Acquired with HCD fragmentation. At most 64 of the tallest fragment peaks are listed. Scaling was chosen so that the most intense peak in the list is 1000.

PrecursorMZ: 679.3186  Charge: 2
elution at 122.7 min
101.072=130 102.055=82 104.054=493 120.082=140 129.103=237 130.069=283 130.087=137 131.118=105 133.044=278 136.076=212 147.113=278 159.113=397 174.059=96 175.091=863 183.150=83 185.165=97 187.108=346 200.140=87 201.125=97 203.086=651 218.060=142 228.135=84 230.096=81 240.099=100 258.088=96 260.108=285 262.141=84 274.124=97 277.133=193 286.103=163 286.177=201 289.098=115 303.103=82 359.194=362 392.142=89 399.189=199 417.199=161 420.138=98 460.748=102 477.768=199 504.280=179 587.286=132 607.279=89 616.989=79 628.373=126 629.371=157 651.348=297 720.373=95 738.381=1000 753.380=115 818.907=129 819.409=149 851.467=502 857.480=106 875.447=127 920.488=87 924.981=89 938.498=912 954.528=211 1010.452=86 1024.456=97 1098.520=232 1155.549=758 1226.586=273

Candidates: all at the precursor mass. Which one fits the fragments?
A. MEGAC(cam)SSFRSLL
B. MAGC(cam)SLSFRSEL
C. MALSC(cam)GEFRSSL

Answer: B, MAGC(cam)SLSFRSEL. Matched b and y ions by option: 1 for A, 12 for B and 4 for C.

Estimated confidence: 99%
Interpreted peaks: 504.280 is y(4), 651.348 is y(5), 738.381 is y(6), 851.467 is y(7), 938.498 is y(8), 1098.520 is y(9), 1155.549 is y(10), 1226.586 is y(11), 203.086 is b(2), 260.108 is b(3), 420.138 is b(4), 1010.452 is b(9), 720.373 is y(6)-18, 920.488 is y(8)-18, 460.748 is y(8)-18(2+), 175.091 is a(2), 392.142 is a(4), 201.125 is internal SL, 218.060 is internal GC(cam), 289.098 is internal AGC(cam), 102.055 is imm(E), 104.054 is imm(M), 120.082 is imm(F), 133.044 is imm(C(cam))